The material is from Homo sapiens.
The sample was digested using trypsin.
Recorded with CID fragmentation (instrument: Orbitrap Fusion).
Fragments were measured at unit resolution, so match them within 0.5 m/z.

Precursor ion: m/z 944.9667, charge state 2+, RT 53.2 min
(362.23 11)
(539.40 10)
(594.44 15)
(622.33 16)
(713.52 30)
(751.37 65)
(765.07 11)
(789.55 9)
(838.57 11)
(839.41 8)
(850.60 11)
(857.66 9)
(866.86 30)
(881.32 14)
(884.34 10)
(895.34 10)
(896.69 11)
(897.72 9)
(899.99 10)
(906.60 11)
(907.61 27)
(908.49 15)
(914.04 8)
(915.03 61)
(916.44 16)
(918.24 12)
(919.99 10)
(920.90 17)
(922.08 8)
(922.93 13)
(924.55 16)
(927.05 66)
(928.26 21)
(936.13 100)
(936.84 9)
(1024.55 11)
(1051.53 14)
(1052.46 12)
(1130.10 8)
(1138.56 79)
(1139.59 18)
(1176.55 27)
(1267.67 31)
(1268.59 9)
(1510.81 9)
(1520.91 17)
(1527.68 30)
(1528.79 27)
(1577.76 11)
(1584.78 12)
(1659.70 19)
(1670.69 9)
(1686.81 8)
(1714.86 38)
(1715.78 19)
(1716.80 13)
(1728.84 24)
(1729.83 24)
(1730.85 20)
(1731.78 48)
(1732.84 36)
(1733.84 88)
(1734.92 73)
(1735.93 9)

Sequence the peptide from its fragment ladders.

Precursor m/z 944.9667, charge 2+, neutral mass 1887.919 Da.

y series read C-terminus first; origin at water plus a proton (19.018):
y? 539.40: +520.38 = unidentified residues
y? 713.52: +174.12 = a mass that would fit S + S
y? 850.60: +137.08 = H
y? 907.61: +57.01 = G
y? 1051.53: +143.92 = a gap, perhaps G + S
y? 1138.56: +87.03 = S
y? 1267.67: +129.11 = E
y? 1527.68: +260.01 = a gap, perhaps E + M, or F + L/I, or L/I + M(+15.99), or P + Y
The whole peptide (MH+) lies 361.25 above the last y ion, matching G with the terminal +304.21

b ions: N-terminus first, starting mass one proton (1.007):
b1 362.23: +361.22 = G with the terminal +304.21
b3 622.33: +260.10 = a gap, perhaps E + M, or F + L/I, or L/I + M(+15.99), or P + Y
b4 751.37: +129.04 = E
b5 838.57: +87.20 = S
b6 895.34: +56.77 = G
b? 1176.55: +281.21 = unidentified residues
b? 1520.91: +344.36 = unidentified residues
b? 1577.76: +56.85 = G
b? 1714.86: +137.10 = H
From the last b ion to the whole peptide (MH+, less water): 156.06 = R

Joining the ladders at b 895.34 and y 907.61: 86.98 = S
Joining the ladders at b 1520.91 and y 539.40: 170.38 = a gap, perhaps A + V, or G + L/I

Partial sequence: [TMTpro]-G[gap 260.10]ESGSGH[gap 174.12][gap 170.38]GHR.

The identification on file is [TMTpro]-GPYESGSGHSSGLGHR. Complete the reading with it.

Gap 260.10 -> PY (260.116)
Gap 174.12 -> SS (174.064)
Gap 170.38 -> GL (170.106)
Peptide mass: 1887.915 Da (calculated).

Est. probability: 0.99
Fragment annotation:
y5: 539.40
y7: 713.52
y8: 850.60
y9: 907.61
y11: 1051.53
y12: 1138.56
y13: 1267.67
y15: 1527.68
b1: 362.23
b3: 622.33
b4: 751.37
b5: 838.57
b6: 895.34
b9: 1176.55
b13: 1520.91
b14: 1577.76
b14(2+): 789.55
b15: 1714.86
y15-NH3: 1510.81
a3: 594.44
a15: 1686.81
precursor-H2O(2+): 936.13
precursor-NH3(2+): 936.84
b5+i: 839.41
y9+i: 908.49
y12+i: 1139.59
y13+i: 1268.59
y15+i: 1528.79
b15+i: 1715.78